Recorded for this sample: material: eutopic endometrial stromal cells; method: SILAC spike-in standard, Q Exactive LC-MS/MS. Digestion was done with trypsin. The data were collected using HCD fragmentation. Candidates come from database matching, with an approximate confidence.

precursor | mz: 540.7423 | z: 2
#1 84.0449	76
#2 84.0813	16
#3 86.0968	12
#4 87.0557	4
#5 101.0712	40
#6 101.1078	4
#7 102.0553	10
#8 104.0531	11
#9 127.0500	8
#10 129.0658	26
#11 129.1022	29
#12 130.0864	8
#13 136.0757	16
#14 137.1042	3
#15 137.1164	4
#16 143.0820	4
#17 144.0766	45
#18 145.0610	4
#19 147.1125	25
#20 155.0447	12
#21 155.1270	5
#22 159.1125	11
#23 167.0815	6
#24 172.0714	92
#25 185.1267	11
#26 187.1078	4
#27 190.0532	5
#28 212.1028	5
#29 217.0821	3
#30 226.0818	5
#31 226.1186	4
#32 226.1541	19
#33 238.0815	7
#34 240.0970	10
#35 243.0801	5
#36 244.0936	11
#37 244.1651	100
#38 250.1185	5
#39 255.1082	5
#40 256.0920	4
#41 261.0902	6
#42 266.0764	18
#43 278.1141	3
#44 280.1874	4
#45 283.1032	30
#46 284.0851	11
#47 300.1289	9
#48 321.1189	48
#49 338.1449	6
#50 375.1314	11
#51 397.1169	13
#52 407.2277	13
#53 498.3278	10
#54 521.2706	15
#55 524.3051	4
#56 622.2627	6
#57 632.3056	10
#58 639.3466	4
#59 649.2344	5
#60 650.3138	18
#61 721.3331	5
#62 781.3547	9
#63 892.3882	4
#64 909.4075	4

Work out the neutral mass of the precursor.
1079.470 Da, i.e. (m/z − 1.00728) × 2.

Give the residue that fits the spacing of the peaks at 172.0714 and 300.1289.
Here the gap is 128.0575, a match for glutamine (Q) with its residue mass of 128.0586.

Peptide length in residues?
8 residues.

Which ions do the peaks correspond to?
147.1125: y1 +K
244.1651: y2 +P
407.2277: y3 +Y
521.2706: y4 +N
650.3138: y5 +E
781.3547: y6 +M
909.4075: y7 +Q
172.0714: b1 +[Carbamyl]-Q
300.1289: b2 +Q
129.1022: y1-H2O
130.0864: y1-NH3
226.1541: y2-H2O
632.3056: y5-H2O
892.3882: y7-NH3
283.1032: b2-NH3
144.0766: a1
226.0818: internal EN-H2O
243.0801: internal ME-H2O
244.0936: internal EN
250.1185: internal NY-CO
261.0902: internal ME
278.1141: internal NY
375.1314: internal MEN
84.0449: imm(E-H2O)
84.0813: imm(K-NH3)
87.0557: imm(N)
101.0712: imm(Q)
101.1078: imm(K)
102.0553: imm(E)
104.0531: imm(M)
136.0757: imm(Y)

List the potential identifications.
[Carbamyl]-QQMENYPK
Reliability: 99%